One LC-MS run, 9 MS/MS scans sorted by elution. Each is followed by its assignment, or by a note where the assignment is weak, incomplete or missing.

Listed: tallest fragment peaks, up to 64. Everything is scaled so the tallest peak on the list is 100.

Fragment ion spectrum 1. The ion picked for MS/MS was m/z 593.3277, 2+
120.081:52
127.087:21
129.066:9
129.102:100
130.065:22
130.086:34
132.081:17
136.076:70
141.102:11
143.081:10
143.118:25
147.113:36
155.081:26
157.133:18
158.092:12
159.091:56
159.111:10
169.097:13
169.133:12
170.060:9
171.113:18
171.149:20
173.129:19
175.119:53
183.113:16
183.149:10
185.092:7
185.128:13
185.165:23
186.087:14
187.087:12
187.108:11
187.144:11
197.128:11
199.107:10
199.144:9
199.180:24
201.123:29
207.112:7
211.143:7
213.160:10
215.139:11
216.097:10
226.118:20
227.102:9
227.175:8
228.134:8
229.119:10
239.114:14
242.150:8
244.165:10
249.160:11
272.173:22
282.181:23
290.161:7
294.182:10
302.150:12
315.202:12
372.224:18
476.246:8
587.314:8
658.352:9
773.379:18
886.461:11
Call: LSVLDASQGPAK
Estimated probability: 0.99
Intensity explained: 28%
Bonds covered: 8 of 11
Order not shown by the fragments: L1-S2, S7-Q8, P10-A11
Annotated peaks:
y1 +K	147.113
y3 +PA	315.202
y4 +G	372.224
y6 +SQ	587.314
y7 +A	658.352
y8 +D	773.379
y9 +L	886.461
b2 +LS	201.123
y1-H2O	129.102
y1-NH3	130.086
b2-H2O	183.113
b3-H2O	282.181
a2	173.129

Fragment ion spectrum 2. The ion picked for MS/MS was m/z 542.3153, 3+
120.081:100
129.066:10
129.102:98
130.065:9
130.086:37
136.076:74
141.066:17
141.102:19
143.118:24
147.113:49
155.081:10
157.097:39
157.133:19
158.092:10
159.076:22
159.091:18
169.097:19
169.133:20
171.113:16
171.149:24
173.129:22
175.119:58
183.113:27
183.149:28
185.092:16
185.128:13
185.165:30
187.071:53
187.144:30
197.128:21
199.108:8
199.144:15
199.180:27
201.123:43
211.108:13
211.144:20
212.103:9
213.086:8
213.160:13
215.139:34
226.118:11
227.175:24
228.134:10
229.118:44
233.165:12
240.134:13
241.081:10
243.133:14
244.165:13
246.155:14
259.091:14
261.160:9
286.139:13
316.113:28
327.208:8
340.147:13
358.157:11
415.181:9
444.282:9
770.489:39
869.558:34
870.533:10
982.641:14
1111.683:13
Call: VGEEVEIVGIRPTVK
Estimated probability: 0.99
Intensity explained: 25%
Bonds covered: 9 of 14
Order not shown by the fragments: V1-G2, G9-R11, P12-V14
Annotated peaks:
y1 +K	147.113
y4 +PTV	444.282
y7 +GIR	770.489
y8 +V	869.558
y9 +I	982.641
y10 +E	1111.683
b2 +VG	157.097
b3 +E	286.139
b4 +E	415.181
y1-NH3	130.086
a2	129.102
int. GEE	316.113

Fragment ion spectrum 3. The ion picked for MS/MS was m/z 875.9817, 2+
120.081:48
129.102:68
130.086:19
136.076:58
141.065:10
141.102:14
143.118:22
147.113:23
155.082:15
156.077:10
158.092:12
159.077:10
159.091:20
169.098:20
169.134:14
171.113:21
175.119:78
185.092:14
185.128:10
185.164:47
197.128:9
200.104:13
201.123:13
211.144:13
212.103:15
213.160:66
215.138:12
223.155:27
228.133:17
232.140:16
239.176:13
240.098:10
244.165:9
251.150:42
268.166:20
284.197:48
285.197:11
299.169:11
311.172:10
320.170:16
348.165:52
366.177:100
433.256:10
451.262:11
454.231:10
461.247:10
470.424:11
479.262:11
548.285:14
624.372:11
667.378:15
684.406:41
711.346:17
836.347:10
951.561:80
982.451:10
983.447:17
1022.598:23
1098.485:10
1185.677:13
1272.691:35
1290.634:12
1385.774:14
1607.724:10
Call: EVHLSYAPAVPPTITR
Estimated probability: 0.90
Intensity explained: 41%
Bonds covered: 6 of 15
Order not shown by the fragments: E1-H3, S5-Y6, P8-V10, P11-T15
Annotated peaks:
y1 +R	175.119
y6	684.406
y9 +PAV	951.561
y10 +A	1022.598
y12 +SY	1272.691
y13 +L	1385.774
b3 +EVH	366.177
b4 +L	479.262
y1-NH3	158.092
y6-NH3	667.378
b3-H2O	348.165
b4-H2O	461.247
b5-H2O	548.285
b6-H2O	711.346
a2	201.123
a4	451.262
int. PAV	268.166
Y immonium	136.076

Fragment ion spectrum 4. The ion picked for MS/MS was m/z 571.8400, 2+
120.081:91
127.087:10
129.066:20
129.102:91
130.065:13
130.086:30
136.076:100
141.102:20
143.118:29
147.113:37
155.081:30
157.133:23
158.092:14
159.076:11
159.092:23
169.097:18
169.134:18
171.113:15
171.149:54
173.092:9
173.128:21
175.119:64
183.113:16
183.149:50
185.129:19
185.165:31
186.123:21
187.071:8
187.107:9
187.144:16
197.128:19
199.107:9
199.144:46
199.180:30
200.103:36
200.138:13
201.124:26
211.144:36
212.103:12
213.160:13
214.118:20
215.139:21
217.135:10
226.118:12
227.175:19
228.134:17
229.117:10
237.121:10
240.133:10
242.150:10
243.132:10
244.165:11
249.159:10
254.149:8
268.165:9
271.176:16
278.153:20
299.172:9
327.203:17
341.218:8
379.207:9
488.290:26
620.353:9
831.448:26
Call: VVLPNGAIGFR
Estimated probability: 0.98
Intensity explained: 23%
Bonds covered: 5 of 10
Order not shown by the fragments: P4-N5, G6-I8, G9-F10
Annotated peaks:
y1 +R	175.119
y3 +GF	379.207
y6 +GAI	620.353
y8 +PN	831.448
b2 +VV	199.144
y1-NH3	158.092
a2	171.149
int. GAI	242.150
int. GAIG	299.172
F immonium	120.081

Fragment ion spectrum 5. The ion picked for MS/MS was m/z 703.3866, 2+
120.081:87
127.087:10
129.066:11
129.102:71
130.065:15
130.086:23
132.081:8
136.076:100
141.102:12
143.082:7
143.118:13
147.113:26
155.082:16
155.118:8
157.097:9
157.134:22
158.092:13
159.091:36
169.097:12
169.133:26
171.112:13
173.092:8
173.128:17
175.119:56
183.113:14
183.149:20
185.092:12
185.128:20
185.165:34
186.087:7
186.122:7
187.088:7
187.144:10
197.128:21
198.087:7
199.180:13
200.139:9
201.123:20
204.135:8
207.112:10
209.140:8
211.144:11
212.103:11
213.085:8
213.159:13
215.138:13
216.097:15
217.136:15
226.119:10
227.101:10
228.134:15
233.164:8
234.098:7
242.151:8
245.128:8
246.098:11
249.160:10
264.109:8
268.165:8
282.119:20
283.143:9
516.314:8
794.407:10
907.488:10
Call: VLNTAIYDEVLR
Estimated probability: 0.90
Intensity explained: 22%
Bonds covered: 5 of 11
Order not shown by the fragments: V1-L2, N3-A5, Y7-D8, E9-L11
Annotated peaks:
y1 +R	175.119
y4 +EVL	516.314
y6 +YD	794.407
y7 +I	907.488
b2 +VL	213.159
y1-NH3	158.092
a2	185.165
Y immonium	136.076

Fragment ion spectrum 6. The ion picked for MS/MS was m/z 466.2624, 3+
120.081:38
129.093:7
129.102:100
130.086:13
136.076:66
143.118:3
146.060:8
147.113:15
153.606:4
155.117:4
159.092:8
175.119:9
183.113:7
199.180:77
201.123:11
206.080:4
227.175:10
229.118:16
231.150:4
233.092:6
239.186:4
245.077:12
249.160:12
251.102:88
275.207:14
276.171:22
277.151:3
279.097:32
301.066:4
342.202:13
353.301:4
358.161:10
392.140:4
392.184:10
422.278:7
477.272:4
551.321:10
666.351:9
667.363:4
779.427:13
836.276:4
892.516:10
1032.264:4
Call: LIDYIIDEFKK
Estimated probability: 0.99
Intensity explained: 84%
Bonds covered: 9 of 10
Order not shown by the fragments: none
Annotated peaks:
y1 +K	147.113
y2 +K	275.207
y3 +F	422.278
y4 +E	551.321
y5 +D	666.351
y6 +I	779.427
y7 +I	892.516
b2 +LI	227.175
b3 +D	342.202
y1-H2O	129.102
y1-NH3	130.086
a2	199.180
int. ID-CO	201.123
int. ID	229.118
int. DE	245.077
int. DY-CO	251.102
int. FK	276.171
int. DY	279.097
int. IDE	358.161
int. IDY	392.184
F immonium	120.081
Y immonium	136.076

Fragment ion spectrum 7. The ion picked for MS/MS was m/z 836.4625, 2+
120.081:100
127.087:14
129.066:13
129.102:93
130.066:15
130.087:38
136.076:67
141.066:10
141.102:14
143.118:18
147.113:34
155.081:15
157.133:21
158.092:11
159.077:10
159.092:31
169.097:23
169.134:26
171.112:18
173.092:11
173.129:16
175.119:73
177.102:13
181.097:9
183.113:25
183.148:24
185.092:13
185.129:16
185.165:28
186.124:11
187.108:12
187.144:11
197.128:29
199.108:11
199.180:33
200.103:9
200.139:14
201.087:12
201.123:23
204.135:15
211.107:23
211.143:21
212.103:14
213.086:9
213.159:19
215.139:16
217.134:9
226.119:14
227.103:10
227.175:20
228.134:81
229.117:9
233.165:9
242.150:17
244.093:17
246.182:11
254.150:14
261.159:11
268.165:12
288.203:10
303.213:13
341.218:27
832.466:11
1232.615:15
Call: VQLVGDDLFVTNPVR
Estimated probability: 0.75
Annotated peaks:
y1 +R	175.119
y7	832.466
y11	1232.615
b2 +VQ	228.134
b3 +L	341.218
y1-NH3	158.092
b2-NH3	211.107
a2	200.139
F immonium	120.081

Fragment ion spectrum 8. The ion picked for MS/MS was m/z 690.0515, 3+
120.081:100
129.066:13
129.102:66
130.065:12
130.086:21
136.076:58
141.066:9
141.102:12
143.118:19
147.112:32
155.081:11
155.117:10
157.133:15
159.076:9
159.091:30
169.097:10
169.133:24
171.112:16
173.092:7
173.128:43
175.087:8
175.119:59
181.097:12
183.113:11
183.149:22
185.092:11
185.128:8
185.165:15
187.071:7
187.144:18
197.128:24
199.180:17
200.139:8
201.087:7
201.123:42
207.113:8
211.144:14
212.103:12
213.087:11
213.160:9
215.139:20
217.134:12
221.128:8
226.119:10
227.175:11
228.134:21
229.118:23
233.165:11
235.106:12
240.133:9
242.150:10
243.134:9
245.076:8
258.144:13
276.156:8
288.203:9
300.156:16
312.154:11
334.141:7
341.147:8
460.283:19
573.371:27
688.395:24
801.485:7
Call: LSDIERLPVDEIDLATLR
Estimated probability: 0.90
Intensity explained: 23%
Bonds covered: 7 of 17
Order not shown by the fragments: L1-S2, D3-E11, A15-T16
Annotated peaks:
y1 +R	175.119
y2 +L	288.203
y4 +AT	460.283
y5 +L	573.371
y6 +D	688.395
y7 +I	801.485
b2 +LS	201.123
b2-H2O	183.113
a2	173.128
int. DLA	300.156
int. PVD	312.154

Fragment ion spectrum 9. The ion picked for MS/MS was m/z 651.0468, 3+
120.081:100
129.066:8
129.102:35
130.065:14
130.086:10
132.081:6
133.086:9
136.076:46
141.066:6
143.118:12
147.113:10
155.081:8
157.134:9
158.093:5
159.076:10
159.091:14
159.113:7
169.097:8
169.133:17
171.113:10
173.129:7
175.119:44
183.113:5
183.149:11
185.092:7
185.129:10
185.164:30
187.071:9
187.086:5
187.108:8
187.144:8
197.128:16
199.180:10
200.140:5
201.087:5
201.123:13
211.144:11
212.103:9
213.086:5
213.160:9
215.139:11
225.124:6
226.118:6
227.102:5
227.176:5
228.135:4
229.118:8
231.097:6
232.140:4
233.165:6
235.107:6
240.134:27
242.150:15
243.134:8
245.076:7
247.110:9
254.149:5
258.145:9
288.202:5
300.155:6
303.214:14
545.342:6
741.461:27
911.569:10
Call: ASVLQLADELGIPVIEKR
Estimated probability: 0.90
Intensity explained: 21%
Bonds covered: 7 of 17
Order not shown by the fragments: A1-S2, L4-L10, G11-I12, P13-V14, I15-E16
Annotated peaks:
y1 +R	175.119
y2 +K	303.214
y4 +IE	545.342
y6 +PV	741.461
y8 +GI	911.569
b2 +AS	159.076
b3 +V	258.145
y1-NH3	158.093
b2-H2O	141.066
b3-H2O	240.134
int. LAD	300.155

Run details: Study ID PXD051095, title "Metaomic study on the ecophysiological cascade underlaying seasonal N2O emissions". Sample details: organism: wastewater treatment plant microbial community; extract: total protein, tryptic peptides. The protease here was trypsin. MS/MS on Q Exactive Plus, fragmentation by HCD.